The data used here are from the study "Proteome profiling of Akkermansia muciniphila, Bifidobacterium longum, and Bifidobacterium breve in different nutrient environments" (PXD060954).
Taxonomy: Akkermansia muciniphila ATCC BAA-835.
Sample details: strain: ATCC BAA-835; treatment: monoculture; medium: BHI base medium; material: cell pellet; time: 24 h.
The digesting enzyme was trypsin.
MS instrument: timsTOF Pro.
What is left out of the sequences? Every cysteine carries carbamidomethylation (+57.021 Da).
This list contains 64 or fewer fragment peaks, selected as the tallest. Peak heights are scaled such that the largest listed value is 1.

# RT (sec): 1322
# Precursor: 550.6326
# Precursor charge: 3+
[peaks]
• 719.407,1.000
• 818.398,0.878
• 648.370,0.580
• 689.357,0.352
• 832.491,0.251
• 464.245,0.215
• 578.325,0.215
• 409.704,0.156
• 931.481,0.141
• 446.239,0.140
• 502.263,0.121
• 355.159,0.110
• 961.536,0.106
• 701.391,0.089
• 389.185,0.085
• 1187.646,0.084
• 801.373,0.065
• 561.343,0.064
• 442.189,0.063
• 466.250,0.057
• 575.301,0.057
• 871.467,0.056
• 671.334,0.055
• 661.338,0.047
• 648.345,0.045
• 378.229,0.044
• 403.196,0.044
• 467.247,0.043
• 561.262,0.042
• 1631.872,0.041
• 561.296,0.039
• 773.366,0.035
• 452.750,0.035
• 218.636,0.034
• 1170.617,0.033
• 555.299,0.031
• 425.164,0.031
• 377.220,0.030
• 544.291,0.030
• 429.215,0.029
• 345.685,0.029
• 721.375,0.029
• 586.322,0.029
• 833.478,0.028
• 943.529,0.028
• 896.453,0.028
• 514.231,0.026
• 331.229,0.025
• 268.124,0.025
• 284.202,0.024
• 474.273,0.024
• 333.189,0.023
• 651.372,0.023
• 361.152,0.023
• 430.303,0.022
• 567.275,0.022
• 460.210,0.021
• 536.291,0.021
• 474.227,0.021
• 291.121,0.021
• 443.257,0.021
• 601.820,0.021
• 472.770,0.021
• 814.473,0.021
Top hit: KTFSPQEIASMVLAK
ID confidence: near certain, 99%
Precursor mass error: -6.0 ppm; Explained intensity: 75%; Backbone bonds with an ion: 10 of 14; Protein match: Chaperone protein DnaK (dnaK, B2UKV6); Position in protein: 110-124; Organism: Akkermansia muciniphila; Observed mass: 1648.876 Da
Annotation:
m/z 331.229: y3
m/z 355.159: PQE internal
m/z 377.220: b3
m/z 389.185: ASMV internal
m/z 403.196: IASM internal
m/z 409.704: b7^2+
m/z 430.303: y4
m/z 442.189: SPQE internal
m/z 446.239: b4-H2O
m/z 464.245: b4
m/z 466.250: b8^2+
m/z 536.291: y10-H2O^2+
m/z 561.296: b5
m/z 561.343: y5
m/z 648.370: y6
m/z 671.334: b6-H2O
m/z 689.357: b6
m/z 701.391: y7-H2O
m/z 719.407: y7
m/z 801.373: b7-NH3
m/z 814.473: y8-H2O
m/z 818.398: b7
m/z 832.491: y8
m/z 931.481: b8
m/z 943.529: y9-H2O
m/z 961.536: y9